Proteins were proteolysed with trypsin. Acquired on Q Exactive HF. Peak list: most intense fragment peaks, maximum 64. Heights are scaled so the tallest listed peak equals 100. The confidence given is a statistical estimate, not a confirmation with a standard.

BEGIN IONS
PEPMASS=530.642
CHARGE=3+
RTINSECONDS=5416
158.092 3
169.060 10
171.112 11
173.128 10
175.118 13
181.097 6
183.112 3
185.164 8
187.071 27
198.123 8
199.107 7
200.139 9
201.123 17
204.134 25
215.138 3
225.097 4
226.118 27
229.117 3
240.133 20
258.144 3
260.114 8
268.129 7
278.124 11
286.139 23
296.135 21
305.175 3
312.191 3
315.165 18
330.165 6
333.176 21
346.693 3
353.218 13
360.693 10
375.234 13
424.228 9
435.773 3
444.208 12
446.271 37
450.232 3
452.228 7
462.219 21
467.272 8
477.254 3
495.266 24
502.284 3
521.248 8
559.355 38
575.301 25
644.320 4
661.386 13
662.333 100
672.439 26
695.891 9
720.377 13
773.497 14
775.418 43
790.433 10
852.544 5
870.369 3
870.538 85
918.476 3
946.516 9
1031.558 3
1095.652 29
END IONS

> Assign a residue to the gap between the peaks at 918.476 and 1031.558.
Gap: 113.082 | Match: leucine or isoleucine (L/I) | Residue mass: 113.084

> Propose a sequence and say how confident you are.
AKASHPQPTLLALSR (prob. 99%)

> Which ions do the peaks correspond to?
158.092 [y1-NH3] | 175.118 [y1] | 183.112 [b2-NH3] | 200.139 [b2] | 278.124 [internal ASH-H2O] | 296.135 [internal ASH] | 312.191 [internal PTL] | 360.693 [b7^2+] | 375.234 [y3] | 424.228 [internal KASH] | 435.773 [y8^2+] | 446.271 [y4] | 467.272 [a5] | 477.254 [b5-H2O] | 495.266 [b5] | 559.355 [y5] | 672.439 [y6] | 695.891 [y13^2+] | 720.377 [b7] | 870.538 [y8] | 918.476 [b9] | 1031.558 [b10] | 1095.652 [y10]
Further peaks fit a co-eluting peptide: EGVISLEEGK, 2+, precursor 530.78. Ions: 187.071 [b2] | 204.134 [y2] | 286.139 [b3] | 333.176 [y3] | 462.219 [y4] | 575.301 [y5] | 662.333 [y6] | 775.418 [y7]